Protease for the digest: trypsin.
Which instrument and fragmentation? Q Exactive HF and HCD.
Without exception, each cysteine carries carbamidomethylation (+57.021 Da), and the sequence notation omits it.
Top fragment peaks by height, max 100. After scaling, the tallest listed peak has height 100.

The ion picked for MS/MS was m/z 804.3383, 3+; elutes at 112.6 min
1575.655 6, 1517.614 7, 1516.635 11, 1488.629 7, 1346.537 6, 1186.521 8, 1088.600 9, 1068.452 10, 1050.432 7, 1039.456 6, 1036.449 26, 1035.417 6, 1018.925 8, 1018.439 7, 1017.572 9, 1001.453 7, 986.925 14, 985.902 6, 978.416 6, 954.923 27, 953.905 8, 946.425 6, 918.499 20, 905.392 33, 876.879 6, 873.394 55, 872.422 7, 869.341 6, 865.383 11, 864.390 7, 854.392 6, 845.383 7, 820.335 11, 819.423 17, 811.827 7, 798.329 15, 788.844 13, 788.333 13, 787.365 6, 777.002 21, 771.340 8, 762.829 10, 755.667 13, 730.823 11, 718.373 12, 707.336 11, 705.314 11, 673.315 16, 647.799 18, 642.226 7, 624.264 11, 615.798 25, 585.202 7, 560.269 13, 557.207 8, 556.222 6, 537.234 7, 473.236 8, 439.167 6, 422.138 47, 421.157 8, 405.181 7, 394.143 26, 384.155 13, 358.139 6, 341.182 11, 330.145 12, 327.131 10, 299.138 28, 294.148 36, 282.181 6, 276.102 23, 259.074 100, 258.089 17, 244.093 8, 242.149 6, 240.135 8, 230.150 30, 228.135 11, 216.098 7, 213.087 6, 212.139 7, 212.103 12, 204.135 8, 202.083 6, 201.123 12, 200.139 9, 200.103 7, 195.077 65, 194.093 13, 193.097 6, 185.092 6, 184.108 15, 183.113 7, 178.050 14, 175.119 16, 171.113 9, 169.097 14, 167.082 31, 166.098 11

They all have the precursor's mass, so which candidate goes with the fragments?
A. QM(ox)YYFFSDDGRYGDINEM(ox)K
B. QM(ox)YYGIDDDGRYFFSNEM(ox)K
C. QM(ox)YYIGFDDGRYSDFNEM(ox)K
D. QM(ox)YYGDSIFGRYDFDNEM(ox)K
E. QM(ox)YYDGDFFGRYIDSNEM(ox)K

Pick B, QM(ox)YYGIDDDGRYFFSNEM(ox)K. Matching the b and y ions to the spectrum gives 8 for A, 15 for B, 9 for C, 9 for D and 9 for E.

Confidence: confident
Peak annotations: y3 2+ 212.103, y2-CH4SO 230.150, b2-H2O 258.089, b2-NH3 259.074, b2 276.102, y2 294.148, int YYG 384.155, y3-H2O 405.181, b3-H2O 421.157, b3-NH3 422.138, b3 439.167, y4-CH4SO 473.236, y4 537.234, y5-CH4SO 560.269, b4-NH3 585.202, y10-CH4SO 2+ 615.798, y5 624.264, b5-NH3 642.226, y10 2+ 647.799, y11-CH4SO 2+ 673.315, y11 2+ 705.314, y6-CH4SO 707.336, y12-CH4SO 2+ 730.823, y12 2+ 762.829, y6 771.340, parent-H2O 3+ 798.329, b13-H2O 2+ 811.827, y13 2+ 820.335, b7-H2O 869.341, y15-CH4SO 2+ 873.394, y14 2+ 876.879, y15 2+ 905.392, y16-CH4SO 2+ 954.923, y16-NH3 2+ 978.416, b16-H2O 2+ 985.902, y16 2+ 986.925, b17-H2O 2+ 1050.432, y17 2+ 1068.452